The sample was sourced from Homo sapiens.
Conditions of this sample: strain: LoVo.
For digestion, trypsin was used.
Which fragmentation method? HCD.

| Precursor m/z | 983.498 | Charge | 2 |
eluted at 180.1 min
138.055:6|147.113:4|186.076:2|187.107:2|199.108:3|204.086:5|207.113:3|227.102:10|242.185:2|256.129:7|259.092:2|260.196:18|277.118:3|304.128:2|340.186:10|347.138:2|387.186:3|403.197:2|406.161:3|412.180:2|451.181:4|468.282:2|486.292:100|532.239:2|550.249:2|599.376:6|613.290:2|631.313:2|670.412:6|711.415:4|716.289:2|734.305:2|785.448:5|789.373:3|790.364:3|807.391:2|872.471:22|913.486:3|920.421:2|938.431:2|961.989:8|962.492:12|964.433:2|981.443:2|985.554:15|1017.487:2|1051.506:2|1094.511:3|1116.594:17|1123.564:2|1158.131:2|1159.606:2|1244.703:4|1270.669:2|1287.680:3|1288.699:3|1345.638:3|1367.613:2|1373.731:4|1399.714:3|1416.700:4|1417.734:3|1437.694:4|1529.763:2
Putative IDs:
#1 VSSFEEK[Carbamyl]MISDAIPELK (prob. 95%)
Molecular formula: C86H140N20O30S; Calculated mass: 1964.9765 Da; Intensity explained: 69%; Bonds covered: 11 of 16; Taxon: Homo sapiens; Neutral mass: 1964.981 Da; Stretches of unproven order: V1-S2, S3-E5, E6-K7, S10-D11
Ions assigned:
138.055:6 ?|147.113:4 y(1)|186.076:2 ?|187.107:2 b(2)|199.108:3 internal-PE-CO|204.086:5 ?|207.113:3 ?|227.102:10 internal-PE|242.185:2 y(2)-H2O|256.129:7 b(3)-H2O|259.092:2 internal-EE|260.196:18 y(2)|277.118:3 internal-FE|304.128:2 ?|340.186:10 internal-IPE|347.138:2 ?|387.186:3 internal-ISDA|403.197:2 b(4)-H2O|406.161:3 internal-FEE|412.180:2 ?|451.181:4 internal-SSFE|468.282:2 y(4)-H2O|486.292:100 y(4)|532.239:2 b(5)-H2O|550.249:2 b(5)|599.376:6 y(5)|613.290:2 ?|631.313:2 ?|670.412:6 y(6)|711.415:4 ?|716.289:2 ?|734.305:2 ?|785.448:5 ?|789.373:3 b(14)++|790.364:3 ?|807.391:2 ?|872.471:22 y(8)|913.486:3 ?|920.421:2 ?|938.431:2 ?|961.989:8 ?|962.492:12 ?|964.433:2 ?|981.443:2 ?|985.554:15 y(9)|1017.487:2 ?|1051.506:2 ?|1094.511:3 b(9)|1116.594:17 y(10)|1123.564:2 ?|1158.131:2 ?|1159.606:2 ?|1244.703:4 ?|1270.669:2 y(11)-NH3|1287.680:3 ?|1288.699:3 ?|1345.638:3 ?|1367.613:2 b(12)|1373.731:4 ?|1399.714:3 y(12)-NH3|1416.700:4 ?|1417.734:3 ?|1437.694:4 ?|1529.763:2 ?